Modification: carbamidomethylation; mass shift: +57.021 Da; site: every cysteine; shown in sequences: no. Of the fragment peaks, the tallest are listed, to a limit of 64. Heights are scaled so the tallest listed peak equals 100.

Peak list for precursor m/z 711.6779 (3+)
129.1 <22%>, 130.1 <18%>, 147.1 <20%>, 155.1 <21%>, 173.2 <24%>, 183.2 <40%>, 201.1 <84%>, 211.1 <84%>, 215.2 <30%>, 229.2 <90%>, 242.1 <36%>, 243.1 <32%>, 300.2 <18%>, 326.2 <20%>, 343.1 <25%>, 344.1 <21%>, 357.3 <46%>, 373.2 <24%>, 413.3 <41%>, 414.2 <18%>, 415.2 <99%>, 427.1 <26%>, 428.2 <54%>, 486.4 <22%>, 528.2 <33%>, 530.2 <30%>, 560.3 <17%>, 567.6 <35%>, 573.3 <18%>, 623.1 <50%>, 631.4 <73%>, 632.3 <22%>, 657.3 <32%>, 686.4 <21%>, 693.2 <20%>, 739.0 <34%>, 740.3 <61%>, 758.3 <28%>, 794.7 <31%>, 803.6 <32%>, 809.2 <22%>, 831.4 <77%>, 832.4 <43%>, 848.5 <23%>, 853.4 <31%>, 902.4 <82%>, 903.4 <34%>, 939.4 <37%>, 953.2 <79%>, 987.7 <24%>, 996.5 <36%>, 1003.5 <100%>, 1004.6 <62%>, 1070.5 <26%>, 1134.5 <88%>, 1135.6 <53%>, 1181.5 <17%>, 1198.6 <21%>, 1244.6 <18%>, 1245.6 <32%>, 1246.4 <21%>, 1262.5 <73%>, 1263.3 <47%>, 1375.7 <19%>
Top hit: [+42.0106]-VSADLETIQMTASLAM[+15.9949]HEK [highly likely, 85%]
PTMs: acetylation on the N-terminus and oxidation on M16
Elemental formula: C89H149N23O33S2
Calculated monoisotopic mass: 2132.0130 Da
Bond coverage: 16 of 18
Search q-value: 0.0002
Measured neutral mass: 2132.012 Da
Stretches of unproven order: S13-L14, H17-E18
Fragment annotation:
y1-H2O: 129.1
y1: 147.1
a2: 201.1
b2-H2O: 211.1
b2: 229.2
b3: 300.2
y3: 413.3
b4: 415.2
b5: 528.2
y4: 560.3
y5: 631.4
y5 M+1: 632.3
b6: 657.3
b13-H2O++: 686.4
y13++: 739.0
b7: 758.3
y14++: 803.6
y7: 831.4
y7 M+1: 832.4
y8: 902.4
y8 M+1: 903.4
y17++: 953.2
y18-H2O++: 987.7
y18++: 996.5
y9: 1003.5
y9 M+1: 1004.6
y10: 1134.5
y10 M+1: 1135.6
y11: 1262.5
y11 M+1: 1263.3
y12: 1375.7

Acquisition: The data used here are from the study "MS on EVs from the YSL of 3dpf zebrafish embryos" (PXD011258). Sample: Danio rerio. The study characterises extracellular vesicles (exosomes) in zebrafish using CD63-pHluorin as a marker. EVs from cultured zebrafish fibroblasts were profiled first. Then EVs from dissociated 3 dpf embryos expressing CD63-pHluorin in the yolk syncytial layer were enriched by GFP-trap and compared with a background pull-down from non-expressing control embryos. Conditions of this sample: material: extracellular vesicles. Protein cleavage by trypsin. Instrument = LTQ Orbitrap; fragmentation = HCD. Fragment m/z values are accurate only to about 0.5.